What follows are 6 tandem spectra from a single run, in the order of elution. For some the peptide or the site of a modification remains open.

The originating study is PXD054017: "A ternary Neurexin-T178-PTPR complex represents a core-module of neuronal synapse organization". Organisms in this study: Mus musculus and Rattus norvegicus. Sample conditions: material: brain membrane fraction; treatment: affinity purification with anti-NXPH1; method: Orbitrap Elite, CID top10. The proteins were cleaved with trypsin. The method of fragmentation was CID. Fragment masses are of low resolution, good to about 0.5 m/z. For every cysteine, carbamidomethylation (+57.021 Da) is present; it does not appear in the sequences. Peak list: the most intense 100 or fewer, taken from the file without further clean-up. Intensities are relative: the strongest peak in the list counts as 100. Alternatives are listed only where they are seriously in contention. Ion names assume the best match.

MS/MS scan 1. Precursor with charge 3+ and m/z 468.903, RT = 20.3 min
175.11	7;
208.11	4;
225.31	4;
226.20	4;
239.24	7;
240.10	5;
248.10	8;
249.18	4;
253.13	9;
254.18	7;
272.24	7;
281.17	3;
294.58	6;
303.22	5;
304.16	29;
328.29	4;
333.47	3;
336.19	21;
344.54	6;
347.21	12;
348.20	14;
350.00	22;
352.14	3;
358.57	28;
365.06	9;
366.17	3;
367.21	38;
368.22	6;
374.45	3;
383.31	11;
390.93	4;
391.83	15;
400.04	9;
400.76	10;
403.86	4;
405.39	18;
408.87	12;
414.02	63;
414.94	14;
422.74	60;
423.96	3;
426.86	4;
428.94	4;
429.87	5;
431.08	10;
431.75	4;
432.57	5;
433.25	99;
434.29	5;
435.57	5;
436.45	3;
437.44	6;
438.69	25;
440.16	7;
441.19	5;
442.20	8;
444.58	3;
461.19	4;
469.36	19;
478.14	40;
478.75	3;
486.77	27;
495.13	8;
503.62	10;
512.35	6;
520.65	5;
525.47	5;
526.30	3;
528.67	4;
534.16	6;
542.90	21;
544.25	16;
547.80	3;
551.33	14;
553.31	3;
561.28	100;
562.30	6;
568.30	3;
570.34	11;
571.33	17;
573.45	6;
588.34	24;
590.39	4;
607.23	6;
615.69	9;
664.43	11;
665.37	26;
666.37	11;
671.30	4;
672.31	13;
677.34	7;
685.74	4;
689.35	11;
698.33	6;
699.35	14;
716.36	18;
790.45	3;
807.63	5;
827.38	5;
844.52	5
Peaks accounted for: none
Best candidate: none found

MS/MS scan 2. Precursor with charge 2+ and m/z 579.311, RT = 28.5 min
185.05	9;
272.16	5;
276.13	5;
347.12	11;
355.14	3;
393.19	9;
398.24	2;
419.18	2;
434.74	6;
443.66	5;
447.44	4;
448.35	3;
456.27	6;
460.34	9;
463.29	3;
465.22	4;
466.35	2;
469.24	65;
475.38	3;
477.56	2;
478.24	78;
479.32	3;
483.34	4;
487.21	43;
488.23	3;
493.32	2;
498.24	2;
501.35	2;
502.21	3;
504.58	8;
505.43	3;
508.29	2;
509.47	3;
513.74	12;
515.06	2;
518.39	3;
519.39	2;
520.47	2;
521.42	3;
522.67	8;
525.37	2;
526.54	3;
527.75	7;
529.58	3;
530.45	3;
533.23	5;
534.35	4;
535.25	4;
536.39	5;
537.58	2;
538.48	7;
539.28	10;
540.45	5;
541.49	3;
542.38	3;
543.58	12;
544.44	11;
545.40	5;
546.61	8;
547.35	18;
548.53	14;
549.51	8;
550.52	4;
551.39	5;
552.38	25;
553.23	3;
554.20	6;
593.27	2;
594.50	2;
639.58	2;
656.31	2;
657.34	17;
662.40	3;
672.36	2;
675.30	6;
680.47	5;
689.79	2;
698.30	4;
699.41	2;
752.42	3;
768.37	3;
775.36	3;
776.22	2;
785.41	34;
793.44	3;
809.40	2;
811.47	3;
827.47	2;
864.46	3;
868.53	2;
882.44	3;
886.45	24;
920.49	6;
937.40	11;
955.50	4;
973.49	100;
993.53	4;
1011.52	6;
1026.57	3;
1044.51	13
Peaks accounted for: none
Best candidate: not identified

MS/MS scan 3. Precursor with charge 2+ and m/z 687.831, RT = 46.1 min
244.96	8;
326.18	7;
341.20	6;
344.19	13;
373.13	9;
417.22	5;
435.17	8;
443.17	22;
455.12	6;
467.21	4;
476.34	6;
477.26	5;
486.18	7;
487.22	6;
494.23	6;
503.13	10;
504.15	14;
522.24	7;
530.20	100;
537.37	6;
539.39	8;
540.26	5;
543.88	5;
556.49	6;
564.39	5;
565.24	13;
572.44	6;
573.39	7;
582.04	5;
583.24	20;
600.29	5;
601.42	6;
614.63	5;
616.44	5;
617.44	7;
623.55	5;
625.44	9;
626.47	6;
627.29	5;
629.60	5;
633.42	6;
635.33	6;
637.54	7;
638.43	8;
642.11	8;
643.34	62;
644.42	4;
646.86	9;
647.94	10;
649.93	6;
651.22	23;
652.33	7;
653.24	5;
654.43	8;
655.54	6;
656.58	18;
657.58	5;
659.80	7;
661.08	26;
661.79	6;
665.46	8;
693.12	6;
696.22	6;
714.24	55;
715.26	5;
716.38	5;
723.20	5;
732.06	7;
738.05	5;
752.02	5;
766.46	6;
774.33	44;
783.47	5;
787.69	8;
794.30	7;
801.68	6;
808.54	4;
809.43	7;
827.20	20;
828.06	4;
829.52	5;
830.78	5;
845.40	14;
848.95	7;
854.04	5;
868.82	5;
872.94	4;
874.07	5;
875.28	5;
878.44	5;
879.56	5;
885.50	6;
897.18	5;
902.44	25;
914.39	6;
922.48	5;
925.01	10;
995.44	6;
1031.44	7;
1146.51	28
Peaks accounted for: 443.17 [y(4)] | 530.20 [y(5) +S] | 643.34 [y(6) +L] | 774.33 [y(7) +M] | 902.44 [y(8) +Q] | 1146.51 [y(10) +DE] | 845.40 [b(7)] | 625.44 [y(6)-H2O] | 455.12 [b(4)-H2O] | 583.24 [b(5)-H2O] | 714.24 [b(6)-H2O] | 827.20 [b(7)-H2O] | 914.39 [b(8)-H2O] | 344.19 [y(3) or b(3)] | 644.42 [y(6) isotope] | 828.06 [b(7)-H2O isotope]
Best candidate: EVDEQMLSVQS[Dehydrated]K (likely, 65%); else EVDEQMLS[Dehydrated]VQSK (long shot, 20%)

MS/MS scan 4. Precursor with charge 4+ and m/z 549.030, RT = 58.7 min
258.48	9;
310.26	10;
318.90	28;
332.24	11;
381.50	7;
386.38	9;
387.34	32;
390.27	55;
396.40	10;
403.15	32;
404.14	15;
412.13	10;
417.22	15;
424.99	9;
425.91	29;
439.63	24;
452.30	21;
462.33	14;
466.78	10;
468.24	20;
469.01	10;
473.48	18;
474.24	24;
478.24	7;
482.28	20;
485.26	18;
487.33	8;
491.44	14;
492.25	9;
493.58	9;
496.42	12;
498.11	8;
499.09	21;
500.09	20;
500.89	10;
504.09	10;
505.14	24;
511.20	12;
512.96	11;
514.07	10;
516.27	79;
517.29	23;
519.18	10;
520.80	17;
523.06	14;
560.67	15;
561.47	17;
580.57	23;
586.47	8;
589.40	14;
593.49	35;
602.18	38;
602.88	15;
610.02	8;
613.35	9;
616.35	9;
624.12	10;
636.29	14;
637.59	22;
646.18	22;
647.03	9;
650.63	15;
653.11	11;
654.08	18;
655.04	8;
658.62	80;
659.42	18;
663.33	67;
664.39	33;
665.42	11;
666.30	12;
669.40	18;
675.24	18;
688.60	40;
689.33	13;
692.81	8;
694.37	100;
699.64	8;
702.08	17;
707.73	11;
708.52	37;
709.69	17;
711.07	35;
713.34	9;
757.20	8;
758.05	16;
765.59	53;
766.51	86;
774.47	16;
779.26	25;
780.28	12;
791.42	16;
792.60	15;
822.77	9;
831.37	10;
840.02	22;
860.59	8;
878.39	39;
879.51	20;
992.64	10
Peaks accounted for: 403.15 [y(4)] | 516.27 [y(5) +I] | 663.33 [y(6) +F] | 791.42 [y(7) +Q] | 602.18 [y(11) 2+] | 658.62 [y(12) 2+ +L] | 765.59 [y(14) 2+ +DV] | 779.26 [b(7)] | 390.27 [b(7) 2+] | 878.39 [b(8) +V] | 496.42 [b(9) 2+ +L] | 589.40 [b(11) 2+ +EG] | 702.08 [b(13) 2+ +NE[Dehydrated]] | 692.81 [b(13)-H2O 2+] | 517.29 [y(5) isotope] | 780.28 [b(7) isotope] | 879.51 [b(8) isotope]
Best candidate: LGEHNIDVLEGNE[Dehydrated]QFINAAK (likely, 75%); else LGEHNIDVLE[Dehydrated]GNEQFINAAK (long shot, 10%)

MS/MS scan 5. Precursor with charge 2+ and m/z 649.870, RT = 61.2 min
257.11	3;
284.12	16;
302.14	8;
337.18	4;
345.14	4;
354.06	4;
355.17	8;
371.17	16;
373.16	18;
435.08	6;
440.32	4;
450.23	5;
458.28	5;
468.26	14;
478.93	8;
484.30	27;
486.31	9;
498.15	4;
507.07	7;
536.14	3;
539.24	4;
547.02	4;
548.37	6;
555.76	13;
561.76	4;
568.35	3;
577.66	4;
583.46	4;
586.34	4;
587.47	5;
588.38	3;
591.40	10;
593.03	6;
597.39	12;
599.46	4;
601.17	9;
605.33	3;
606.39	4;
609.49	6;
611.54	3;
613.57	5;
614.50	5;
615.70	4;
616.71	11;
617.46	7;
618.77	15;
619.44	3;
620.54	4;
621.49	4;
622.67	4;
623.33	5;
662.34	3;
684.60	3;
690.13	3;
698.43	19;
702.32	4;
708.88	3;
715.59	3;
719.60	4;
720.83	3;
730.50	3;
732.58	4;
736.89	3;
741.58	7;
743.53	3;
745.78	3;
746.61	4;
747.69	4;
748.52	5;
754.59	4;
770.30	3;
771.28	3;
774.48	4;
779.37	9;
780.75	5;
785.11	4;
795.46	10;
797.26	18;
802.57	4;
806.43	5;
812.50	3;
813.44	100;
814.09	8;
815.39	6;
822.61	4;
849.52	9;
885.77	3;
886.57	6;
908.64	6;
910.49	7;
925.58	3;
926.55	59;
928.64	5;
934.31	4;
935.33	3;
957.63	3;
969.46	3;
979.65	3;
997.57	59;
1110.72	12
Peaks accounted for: none
Best candidate: no confident match

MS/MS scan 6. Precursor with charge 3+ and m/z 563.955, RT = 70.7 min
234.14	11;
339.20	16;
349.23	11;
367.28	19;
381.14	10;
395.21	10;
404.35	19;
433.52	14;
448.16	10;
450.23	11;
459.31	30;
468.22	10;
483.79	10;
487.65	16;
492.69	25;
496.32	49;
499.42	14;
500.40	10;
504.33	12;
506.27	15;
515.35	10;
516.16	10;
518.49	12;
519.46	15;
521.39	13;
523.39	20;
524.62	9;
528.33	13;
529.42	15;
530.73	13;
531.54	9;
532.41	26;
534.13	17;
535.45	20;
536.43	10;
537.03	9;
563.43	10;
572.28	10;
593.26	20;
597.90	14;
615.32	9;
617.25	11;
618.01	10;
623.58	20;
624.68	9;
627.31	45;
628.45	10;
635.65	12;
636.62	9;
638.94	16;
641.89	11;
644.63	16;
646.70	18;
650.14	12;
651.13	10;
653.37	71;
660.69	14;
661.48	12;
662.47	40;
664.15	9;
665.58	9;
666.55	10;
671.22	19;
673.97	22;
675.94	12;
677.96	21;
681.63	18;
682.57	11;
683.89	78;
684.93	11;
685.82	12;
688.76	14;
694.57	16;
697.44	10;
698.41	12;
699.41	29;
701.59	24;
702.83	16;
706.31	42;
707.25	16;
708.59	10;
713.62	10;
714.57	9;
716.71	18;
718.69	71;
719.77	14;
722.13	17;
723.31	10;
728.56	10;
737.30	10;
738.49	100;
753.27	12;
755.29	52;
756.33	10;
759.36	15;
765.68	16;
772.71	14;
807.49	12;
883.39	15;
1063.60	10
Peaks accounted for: 234.14 [y(2) +SK] | 349.23 [y(3) +D] | 496.32 [y(4) +F] | 627.31 [y(5) +M] | 755.29 [y(6) +Q] | 883.39 [y(7) +Q] | 492.69 [y(8) 2+ +T] | 653.37 [y(11) 2+ +PE[Dehydrated]L] | 593.26 [b(6)] | 706.31 [b(7) +L] | 807.49 [b(8) +T] | 404.35 [b(8) 2+] | 468.22 [b(9) 2+ +Q] | 1063.60 [b(10) +Q] | 532.41 [b(10) 2+] | 597.90 [b(11) 2+ +M] | 662.47 [b(12)-H2O 2+] | 628.45 [y(5) isotope] | 707.25 [b(7) isotope] | 756.33 [y(6) isotope]
Best candidate: ALTVPE[Dehydrated]LTQQMFDSK (likely, 65%); else ALT[Dehydrated]VPELTQQMFDSK (long shot, 15%); else ALTVPELT[Dehydrated]QQMFDSK (long shot, 5%)